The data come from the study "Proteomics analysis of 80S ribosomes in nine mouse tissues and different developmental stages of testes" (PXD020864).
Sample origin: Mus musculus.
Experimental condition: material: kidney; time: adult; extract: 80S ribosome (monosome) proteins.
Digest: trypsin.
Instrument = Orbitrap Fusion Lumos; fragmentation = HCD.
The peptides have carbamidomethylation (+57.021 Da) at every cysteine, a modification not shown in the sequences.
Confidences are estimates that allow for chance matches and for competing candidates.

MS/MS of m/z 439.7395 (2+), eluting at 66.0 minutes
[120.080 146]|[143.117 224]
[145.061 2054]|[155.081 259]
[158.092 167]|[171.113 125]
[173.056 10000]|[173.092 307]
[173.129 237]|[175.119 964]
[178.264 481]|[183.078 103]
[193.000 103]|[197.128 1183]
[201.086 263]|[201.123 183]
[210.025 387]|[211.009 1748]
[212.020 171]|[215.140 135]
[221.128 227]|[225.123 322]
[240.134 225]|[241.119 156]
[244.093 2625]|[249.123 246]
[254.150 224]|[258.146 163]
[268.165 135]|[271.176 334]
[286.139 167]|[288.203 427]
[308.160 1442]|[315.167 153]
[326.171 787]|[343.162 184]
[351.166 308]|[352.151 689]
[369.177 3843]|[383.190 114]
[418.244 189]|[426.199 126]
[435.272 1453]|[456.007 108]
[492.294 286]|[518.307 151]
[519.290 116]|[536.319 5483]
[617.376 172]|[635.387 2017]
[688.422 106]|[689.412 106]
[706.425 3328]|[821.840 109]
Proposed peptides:
1. [+43.0058]-EAVTFLR	0.90
PTMs: carbamylation on the N-terminus
Monoisotopic mass: 877.4658 Da
Mass error: -1.5 ppm
Source protein: Dihydrolipoyllysine-residue succinyltransferase component of 2-oxoglutarate dehydrogenase complex, mitochondrial (Dlst, Q9D2G2)
Organism: Mus musculus
Observed mass: 877.464 Da
Order taken from the database: none
Marked peaks: 120.080 [Imm-F] | 143.117 [AV-28 internal] | 145.061 [a1] | 158.092 [y1-17] | 171.113 [AV internal] | 173.056 [b1] | 173.129 [VT-28 internal] | 175.119 [y1] | 201.123 [VT internal] | 221.128 [TF-28 internal] | 244.093 [b2] | 249.123 [TF internal] | 271.176 [y2-17] | 288.203 [y2] | 315.167 [a3] | 343.162 [b3] | 418.244 [y3-17] | 426.199 [b4-18] | 435.272 [y3] | 518.307 [y4-18] | 519.290 [y4-17] | 536.319 [y4] | 617.376 [y5-18] | 635.387 [y5] | 706.425 [y6]